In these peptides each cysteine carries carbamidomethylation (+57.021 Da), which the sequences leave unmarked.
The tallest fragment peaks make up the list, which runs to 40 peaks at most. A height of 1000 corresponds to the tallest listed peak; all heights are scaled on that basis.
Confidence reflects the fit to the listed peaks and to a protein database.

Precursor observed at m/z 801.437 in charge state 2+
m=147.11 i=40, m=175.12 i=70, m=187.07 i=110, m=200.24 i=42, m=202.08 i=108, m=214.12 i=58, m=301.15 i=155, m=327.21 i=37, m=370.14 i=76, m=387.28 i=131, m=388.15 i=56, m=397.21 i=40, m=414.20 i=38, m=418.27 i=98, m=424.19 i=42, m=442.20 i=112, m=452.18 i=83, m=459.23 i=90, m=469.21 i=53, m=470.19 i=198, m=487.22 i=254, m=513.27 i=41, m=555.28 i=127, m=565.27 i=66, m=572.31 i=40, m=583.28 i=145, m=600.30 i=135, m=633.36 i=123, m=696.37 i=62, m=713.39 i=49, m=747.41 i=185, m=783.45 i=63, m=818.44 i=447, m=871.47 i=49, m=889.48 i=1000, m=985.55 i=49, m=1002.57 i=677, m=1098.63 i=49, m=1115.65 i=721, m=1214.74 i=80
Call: DQSGVLLAFADQPIK
How sure: very likely, 85%
Other possibilities: another sequence or form, long shot, 15%
Intensity explained: 73%; Protein's organism: Homo sapiens; Order not fixed by the main ion series: D1-G4, F9-I14
Identified fragments:
- 889.48: y8
- 1115.65: y10
- 1002.57: y9
- 818.44: y7
- 487.22: b5
- 470.19: b5-NH3
- 583.28: b6-NH3
- 600.30: b6
- 187.07: int. AD
- 459.23: a5
- 1214.74: y11
- 370.14: b4-H2O
- 696.37: b7-NH3
- 388.15: b4
- 469.21: b5-H2O
- 1098.63: y10-NH3
- 871.47: y8-H2O
- 985.55: y9-NH3
- 713.39: b7
- 147.11: y1
- 572.31: a6

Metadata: The sample was sourced from Homo sapiens. Note that fragmentation was by HCD.